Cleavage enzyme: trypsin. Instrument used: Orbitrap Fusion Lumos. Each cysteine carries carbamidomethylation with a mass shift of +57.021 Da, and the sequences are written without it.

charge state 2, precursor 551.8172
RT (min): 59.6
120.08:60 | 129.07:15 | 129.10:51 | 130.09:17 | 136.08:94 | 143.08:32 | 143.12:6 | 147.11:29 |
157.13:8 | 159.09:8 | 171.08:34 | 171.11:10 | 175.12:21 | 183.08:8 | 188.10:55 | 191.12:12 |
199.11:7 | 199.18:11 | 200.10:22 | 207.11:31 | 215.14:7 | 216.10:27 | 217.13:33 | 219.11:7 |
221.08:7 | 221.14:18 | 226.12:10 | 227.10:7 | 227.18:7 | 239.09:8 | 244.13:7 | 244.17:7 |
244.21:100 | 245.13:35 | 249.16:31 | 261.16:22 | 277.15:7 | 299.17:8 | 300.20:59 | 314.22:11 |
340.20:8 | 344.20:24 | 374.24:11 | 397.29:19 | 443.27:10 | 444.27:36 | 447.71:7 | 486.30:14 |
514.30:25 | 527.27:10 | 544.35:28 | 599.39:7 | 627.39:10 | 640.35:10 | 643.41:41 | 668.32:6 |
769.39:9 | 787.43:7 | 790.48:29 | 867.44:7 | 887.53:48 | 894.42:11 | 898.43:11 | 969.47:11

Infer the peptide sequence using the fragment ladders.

The neutral mass is 1101.620 Da for the 2+ precursor at m/z 551.8172.

Start at 19.018 (water plus a proton) and follow the y series from the C-terminus:
y1 147.11: +128.09 = K
y2 261.16: +114.05 = N
y3 374.24: +113.08 = L/I
y5 544.35: +170.11 = a mass that would fit A + V, or G + L/I
y6 643.41: +99.06 = V
y7 790.48: +147.07 = F
y8 887.53: +97.05 = P
Delta mass, final y ion to intact peptide (MH+): 215.10 = a mass that would fit N + T, or Q + S

So far the sequence reads [gap 215.10]PFV[gap 170.11]LNK, with masses in place of the unread parts. Read L as L or I.

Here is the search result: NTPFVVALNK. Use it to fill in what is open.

- NT: calculated 215.091, observed 215.10
- VA: calculated 170.106, observed 170.11
The peptide's calculated mass is 1101.618 Da.

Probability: 0.99
Annotated peaks:
immonium F: 120.08
y1-H2O: 129.10
y1-NH3: 130.09
y1: 147.11
a2: 188.10
b2: 216.10
y2-NH3: 244.13
y2: 261.16
internal ALN: 299.17
internal PFV: 344.20
y3: 374.24
internal PFVV: 443.27
y8++: 444.27
internal PFVVA: 514.30
y5: 544.35
internal PFVVAL: 627.39
b6-H2O: 640.35
y6: 643.41
y7: 790.48
y8: 887.53